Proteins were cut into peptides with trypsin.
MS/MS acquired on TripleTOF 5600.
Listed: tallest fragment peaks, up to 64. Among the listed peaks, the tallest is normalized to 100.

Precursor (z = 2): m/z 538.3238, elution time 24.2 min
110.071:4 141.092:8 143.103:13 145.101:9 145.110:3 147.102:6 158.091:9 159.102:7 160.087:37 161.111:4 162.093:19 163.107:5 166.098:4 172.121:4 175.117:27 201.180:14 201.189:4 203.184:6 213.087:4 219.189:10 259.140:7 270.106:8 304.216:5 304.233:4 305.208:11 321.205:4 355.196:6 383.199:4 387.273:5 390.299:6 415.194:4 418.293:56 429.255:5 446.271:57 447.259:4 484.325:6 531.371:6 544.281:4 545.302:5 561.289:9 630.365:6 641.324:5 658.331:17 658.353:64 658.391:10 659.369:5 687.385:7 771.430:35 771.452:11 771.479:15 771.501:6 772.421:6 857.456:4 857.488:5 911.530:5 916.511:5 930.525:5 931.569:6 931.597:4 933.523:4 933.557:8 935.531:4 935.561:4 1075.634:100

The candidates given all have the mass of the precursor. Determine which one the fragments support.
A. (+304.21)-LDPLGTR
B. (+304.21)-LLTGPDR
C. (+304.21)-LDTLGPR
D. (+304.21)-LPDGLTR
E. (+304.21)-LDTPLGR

D fits best. b and y ions that find a matching peak: 5 for A, 4 for B, 3 for C, 7 for D and 3 for E.

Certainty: 90%
Not ruled out: (+304.21)-LPDGITR, probability 5%
Matched peaks (top candidate): y1-NH3 (158.091) | y1 (175.117) | y2-NH3 (259.140) | internal PDG (270.106) | intact tag (305.208) | a1 (390.299) | b1 (418.293) | y4 (446.271) | y5-NH3 (544.281) | y5 (561.289) | b3 (630.365) | y6-NH3 (641.324) | y6 (658.353) | b4 (687.385) | precursor (1075.634)